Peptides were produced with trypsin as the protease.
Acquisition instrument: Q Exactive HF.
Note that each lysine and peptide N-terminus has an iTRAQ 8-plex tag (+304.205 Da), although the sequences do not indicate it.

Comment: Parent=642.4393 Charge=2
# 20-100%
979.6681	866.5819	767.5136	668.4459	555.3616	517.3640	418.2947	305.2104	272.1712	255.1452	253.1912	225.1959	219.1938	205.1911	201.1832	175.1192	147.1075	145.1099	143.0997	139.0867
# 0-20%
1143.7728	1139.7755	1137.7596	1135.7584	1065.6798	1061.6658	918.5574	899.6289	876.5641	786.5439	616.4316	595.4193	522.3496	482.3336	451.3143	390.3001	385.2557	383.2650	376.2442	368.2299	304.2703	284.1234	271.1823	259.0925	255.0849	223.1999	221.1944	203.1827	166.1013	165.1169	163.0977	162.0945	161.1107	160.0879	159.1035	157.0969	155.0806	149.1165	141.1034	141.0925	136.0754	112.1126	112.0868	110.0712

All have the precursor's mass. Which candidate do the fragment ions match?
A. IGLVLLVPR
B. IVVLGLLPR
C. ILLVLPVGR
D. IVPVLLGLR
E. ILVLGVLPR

Answer: B
Ion matches (b and y): 4 for A, 12 for B, 3 for C, 5 for D and 6 for E.

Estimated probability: 0.99
Labelled peaks:
* 175.1192 = y1
* 272.1712 = y2
* 385.2557 = y3
* 555.3616 = y5
* 668.4459 = y6
* 767.5136 = y7
* 866.5819 = y8
* 418.2947 = b1
* 517.3640 = b2
* 616.4316 = b3
* 786.5439 = b5
* 899.6289 = b6
* 255.1452 = y2-NH3
* 368.2299 = y3-NH3
* 390.3001 = a1
* 383.2650 = internal VLGL
* 112.0868 = imm. R-NH3
* 305.2104 = whole tag